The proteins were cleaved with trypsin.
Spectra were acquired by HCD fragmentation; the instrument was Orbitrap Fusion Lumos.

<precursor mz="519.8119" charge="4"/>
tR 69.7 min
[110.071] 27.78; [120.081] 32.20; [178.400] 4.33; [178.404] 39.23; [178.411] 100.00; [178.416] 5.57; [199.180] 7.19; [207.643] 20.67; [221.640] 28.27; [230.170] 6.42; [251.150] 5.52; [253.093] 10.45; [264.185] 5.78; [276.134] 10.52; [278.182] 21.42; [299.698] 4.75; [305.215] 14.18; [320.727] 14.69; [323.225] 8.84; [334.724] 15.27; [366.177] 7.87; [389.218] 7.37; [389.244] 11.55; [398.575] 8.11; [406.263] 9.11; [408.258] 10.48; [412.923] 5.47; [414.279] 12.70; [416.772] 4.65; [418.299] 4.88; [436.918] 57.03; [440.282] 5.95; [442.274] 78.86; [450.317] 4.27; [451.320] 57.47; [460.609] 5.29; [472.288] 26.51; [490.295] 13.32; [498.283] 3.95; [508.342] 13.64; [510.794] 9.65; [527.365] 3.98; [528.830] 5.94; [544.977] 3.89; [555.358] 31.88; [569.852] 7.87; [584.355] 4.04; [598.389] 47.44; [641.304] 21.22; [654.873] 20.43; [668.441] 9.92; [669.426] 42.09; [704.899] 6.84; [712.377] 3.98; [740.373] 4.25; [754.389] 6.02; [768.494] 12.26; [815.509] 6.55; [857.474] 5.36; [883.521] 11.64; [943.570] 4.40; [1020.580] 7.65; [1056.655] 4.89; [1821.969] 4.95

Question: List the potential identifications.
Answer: [TMTpro]-HLIFQLHDVAFK[TMTpro]
Confidence: very high, 99%
Other contenders: none in contention

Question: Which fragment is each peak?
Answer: 442.27: b1, 451.32: y1, 436.92: b8^3, 598.39: y2, 669.43: y3, 120.08: imm F, 555.36: b2, 221.64: b1^2, 110.07: imm H, 472.29: b5^2, 278.18: b2^2, 654.87: b8^2, 334.72: b3^2, 305.22: cleaved tag, 414.28: a1, 768.49: y4, 883.52: y5, 276.13: int. FQ, 408.26: b4^2, 253.09: int. HD, 668.44: b3, 510.79: y6^2, 398.58: b7^3, 366.18: int. LHD, 1020.58: y6, 389.22: int. IFQ, 704.90: y9^2, 815.51: b4, 528.83: b6^2, 251.15: int. LH, 1056.66: b6, 299.70: y2^2, 943.57: b5, 527.37: a2

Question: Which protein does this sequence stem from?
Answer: DNA-directed primase/polymerase protein (PRIMPOL, Q96LW4), residues 169 to 180.